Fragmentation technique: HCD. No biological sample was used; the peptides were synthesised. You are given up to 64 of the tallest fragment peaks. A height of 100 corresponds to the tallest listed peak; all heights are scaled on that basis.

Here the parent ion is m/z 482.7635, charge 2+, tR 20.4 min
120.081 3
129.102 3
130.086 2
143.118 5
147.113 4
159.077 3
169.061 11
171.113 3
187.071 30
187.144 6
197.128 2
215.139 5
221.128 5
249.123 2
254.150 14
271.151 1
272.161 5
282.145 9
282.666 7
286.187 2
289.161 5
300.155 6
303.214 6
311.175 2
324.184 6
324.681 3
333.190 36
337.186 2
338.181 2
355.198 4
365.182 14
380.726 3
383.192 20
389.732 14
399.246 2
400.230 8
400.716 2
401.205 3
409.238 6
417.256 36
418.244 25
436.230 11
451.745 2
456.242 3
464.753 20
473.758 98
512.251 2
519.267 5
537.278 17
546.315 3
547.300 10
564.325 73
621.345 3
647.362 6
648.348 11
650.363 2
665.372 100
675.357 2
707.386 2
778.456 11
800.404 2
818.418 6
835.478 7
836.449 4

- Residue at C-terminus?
  Lysine (K).

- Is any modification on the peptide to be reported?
  Negative.

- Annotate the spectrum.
    147.113 y1+
  303.214 y2+
  417.256 y3+
  564.325 y4+
  282.666 y4++
  665.372 y5+
  333.190 y5++
  778.456 y6+
  389.732 y6++
  835.478 y7+
  418.244 y7++
  187.071 b2+
  300.155 b3+
  401.205 b4+
  818.418 b7+
  129.102 y1-H2O+
  130.086 y1-NH3+
  286.187 y2-NH3+
  399.246 y3-H2O+
  400.230 y3-NH3+
  546.315 y4-H2O+
  547.300 y4-NH3+
  647.362 y5-H2O+
  648.348 y5-NH3+
  324.184 y5-H2O++
  380.726 y6-H2O++
  409.238 y7-H2O++
  169.061 b2-H2O+
  282.145 b3-H2O+
  383.192 b4-H2O+
  800.404 b7-H2O+
  159.077 a2+
  272.161 a3+
  473.758 precursor-H2O++
  143.118 internal GL-CO
  171.113 internal GL
  187.144 internal LT-CO
  197.128 internal LT-H2O
  215.139 internal LT
  221.128 internal TF-CO
  249.123 internal TF
  271.151 internal NR
  519.267 internal TFNR
  120.081 immonium F

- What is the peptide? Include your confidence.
  1. EGLTFNRK, very high, 99%

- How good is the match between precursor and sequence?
  The error is -1.4 ppm relative to the theoretical m/z of 482.7642.

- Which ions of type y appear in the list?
  y1, y2, y3, y4, y5, y6 and y7.